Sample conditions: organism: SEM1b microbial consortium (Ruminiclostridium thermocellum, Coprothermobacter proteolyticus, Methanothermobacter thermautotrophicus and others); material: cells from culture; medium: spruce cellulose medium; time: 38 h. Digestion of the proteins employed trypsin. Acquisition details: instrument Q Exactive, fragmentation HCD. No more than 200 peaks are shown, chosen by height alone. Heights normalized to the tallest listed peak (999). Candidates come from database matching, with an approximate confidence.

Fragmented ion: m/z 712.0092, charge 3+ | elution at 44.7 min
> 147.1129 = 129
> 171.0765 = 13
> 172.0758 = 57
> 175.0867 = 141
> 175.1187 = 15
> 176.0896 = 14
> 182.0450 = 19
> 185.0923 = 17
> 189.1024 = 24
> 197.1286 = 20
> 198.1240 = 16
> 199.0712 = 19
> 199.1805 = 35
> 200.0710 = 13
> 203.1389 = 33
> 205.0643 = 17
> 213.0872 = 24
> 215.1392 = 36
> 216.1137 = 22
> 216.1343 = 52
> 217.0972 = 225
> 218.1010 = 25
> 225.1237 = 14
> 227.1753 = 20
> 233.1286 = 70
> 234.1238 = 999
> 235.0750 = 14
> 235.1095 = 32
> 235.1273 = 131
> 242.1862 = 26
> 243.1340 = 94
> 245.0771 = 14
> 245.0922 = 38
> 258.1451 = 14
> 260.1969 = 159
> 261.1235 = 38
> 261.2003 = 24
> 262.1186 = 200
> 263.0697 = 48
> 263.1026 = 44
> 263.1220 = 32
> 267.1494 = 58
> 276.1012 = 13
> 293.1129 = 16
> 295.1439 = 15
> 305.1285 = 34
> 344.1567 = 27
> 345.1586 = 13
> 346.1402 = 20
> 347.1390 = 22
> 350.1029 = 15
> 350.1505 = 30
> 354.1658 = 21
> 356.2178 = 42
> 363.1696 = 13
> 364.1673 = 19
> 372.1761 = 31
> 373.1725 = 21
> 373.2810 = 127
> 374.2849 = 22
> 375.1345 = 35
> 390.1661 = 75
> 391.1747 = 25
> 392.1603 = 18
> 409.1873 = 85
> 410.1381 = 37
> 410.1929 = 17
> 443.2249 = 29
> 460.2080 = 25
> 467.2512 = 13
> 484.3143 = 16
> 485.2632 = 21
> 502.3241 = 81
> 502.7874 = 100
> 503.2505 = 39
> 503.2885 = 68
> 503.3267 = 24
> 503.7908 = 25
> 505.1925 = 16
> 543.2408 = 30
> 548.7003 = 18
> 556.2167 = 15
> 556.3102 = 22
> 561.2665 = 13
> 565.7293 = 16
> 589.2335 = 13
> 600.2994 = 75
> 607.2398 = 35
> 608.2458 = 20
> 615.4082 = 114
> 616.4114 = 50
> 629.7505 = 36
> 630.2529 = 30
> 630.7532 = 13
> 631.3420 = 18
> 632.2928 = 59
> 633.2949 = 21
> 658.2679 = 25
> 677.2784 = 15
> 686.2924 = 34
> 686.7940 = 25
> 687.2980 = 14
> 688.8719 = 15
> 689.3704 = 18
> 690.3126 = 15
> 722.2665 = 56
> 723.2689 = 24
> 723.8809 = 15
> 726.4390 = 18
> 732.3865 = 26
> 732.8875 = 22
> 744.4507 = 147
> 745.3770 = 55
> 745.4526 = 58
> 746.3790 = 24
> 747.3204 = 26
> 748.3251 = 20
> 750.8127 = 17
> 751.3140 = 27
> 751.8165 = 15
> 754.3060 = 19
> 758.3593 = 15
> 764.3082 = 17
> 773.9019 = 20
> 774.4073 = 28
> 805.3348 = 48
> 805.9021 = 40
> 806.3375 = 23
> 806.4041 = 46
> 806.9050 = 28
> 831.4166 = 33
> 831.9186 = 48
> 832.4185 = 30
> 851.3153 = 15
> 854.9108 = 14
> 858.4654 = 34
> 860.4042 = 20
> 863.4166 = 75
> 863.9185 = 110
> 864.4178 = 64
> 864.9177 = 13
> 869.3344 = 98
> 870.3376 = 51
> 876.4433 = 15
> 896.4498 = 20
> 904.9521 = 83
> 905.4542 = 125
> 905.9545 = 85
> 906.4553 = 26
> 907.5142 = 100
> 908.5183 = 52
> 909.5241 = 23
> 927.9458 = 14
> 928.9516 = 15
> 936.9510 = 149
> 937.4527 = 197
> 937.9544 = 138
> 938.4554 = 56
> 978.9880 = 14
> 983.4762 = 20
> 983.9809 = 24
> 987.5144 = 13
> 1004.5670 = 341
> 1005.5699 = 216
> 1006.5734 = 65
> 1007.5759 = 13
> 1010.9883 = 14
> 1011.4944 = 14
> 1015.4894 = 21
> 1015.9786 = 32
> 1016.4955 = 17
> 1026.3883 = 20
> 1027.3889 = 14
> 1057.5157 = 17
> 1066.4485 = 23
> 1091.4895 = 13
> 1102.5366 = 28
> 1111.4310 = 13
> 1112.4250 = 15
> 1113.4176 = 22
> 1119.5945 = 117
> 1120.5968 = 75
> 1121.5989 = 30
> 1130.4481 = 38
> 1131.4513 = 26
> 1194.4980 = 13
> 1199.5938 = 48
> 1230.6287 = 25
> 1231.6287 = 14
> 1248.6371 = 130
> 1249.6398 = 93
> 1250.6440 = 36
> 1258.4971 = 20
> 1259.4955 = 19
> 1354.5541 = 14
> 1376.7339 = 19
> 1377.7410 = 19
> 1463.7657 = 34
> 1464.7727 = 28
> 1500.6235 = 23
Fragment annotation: 147.11 y(1), 260.20 y(2), 373.28 y(3), 502.32 y(4), 615.41 y(5), 744.45 y(6), 907.51 y(7), 1004.57 y(8), 502.79 y(8)++, 1119.59 y(9), 1248.64 y(10), 1376.73 y(11), 688.87 y(11)++, 1463.77 y(12), 732.39 y(12)++, 805.90 y(13)++, 863.42 y(14)++, 936.95 y(15)++, 262.12 b(2), 409.19 b(3), 1130.45 b(9), 565.73 b(9)++, 242.19 y(2)-H2O, 484.31 y(4)-H2O, 726.44 y(6)-H2O, 1230.63 y(10)-H2O, 773.90 y(13)-CH4SO++, 831.42 y(14)-CH4SO++, 854.91 y(14)-NH3++, 904.95 y(15)-CH4SO++, 927.95 y(15)-H2O++, 245.09 b(2)-NH3, 391.17 b(3)-H2O, 392.16 b(3)-NH3, 1066.45 b(9)-CH4SO, 1113.42 b(9)-NH3, 234.12 a(2), 185.09 DP-CO internal, 198.12 SK-H2O internal, 199.18 LL-CO internal, 213.09 DP internal, 215.14 EL-CO internal, 216.13 SK internal, 225.12 EL-H2O internal, 227.18 LL internal, 233.13 PY-CO internal, 235.08 M[+15.9949]S internal, 235.11 FD-CO internal, 243.13 EL internal, 245.08 ED internal, 258.15 KE internal, 261.12 PY internal, 263.07 DM[+15.9949] internal, 263.10 FD internal, 267.15 FF-CO internal, 293.11 YE internal, 295.14 FF internal, 345.16 M[+15.9949]SK-H2O internal, 350.10 DM[+15.9949]S internal, 354.17 ELE-H2O internal, 356.22 LEL internal, 363.17 M[+15.9949]SK internal, 372.18 ELE internal, 373.17 KED internal, 390.17 PYE internal, 410.14 FDM[+15.9949] internal, 485.26 ELEL internal, 503.25 PYEL internal, 505.19 EDPY internal, 632.29 PYELE internal, 745.38 PYELEL internal, 235.13 a(2) 13C, 261.20 y(2) 13C, 263.12 b(2) 13C, 374.28 y(3) 13C, 410.19 b(3) 13C, 503.29 y(8)++ 13C, 503.79 y(8)++ 13C2, 616.41 y(5) 13C, 633.29 PYELE internal 13C, 689.37 y(11)++ 13C, 732.89 y(12)++ 13C, 745.45 y(6) 13C, 746.38 PYELEL internal 13C, 774.41 y(13)-CH4SO++ 13C, 806.40 y(13)++ 13C, 806.91 y(13)++ 13C2, 831.92 y(14)-CH4SO++ 13C, 832.42 y(14)-CH4SO++ 13C2, 863.92 y(14)++ 13C, 864.42 y(14)++ 13C2, 864.92 y(14)++ 13C3, 905.45 y(15)-CH4SO++ 13C, 905.95 y(15)-CH4SO++ 13C2, 906.46 y(15)-CH4SO++ 13C3, 908.52 y(7) 13C, 909.52 y(7) 13C2, 937.45 y(15)++ 13C, 937.95 y(15)++ 13C2, 938.46 y(15)++ 13C3, 1005.57 y(8) 13C, 1006.57 y(8) 13C2, 1007.58 y(8) 13C3, 1120.60 y(9) 13C, 1121.60 y(9) 13C2, 1131.45 b(9) 13C, 1231.63 y(10)-H2O 13C, 1249.64 y(10) 13C, 1250.64 y(10) 13C2, 1377.74 y(11) 13C, 1464.77 y(12) 13C
Possible sequences:
  NFFDM[+15.9949]SKEDPYELELLK: very high
Modifications: oxidation on M5
Molecular formula: C97H144N20O32S
Calculated monoisotopic mass: 2132.9976 Da
Error: +3.8 ppm
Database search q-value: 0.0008
Organism: Acetivibrio thermocellus
Measured neutral mass: 2133.006 Da
Order taken from the database: N1-F2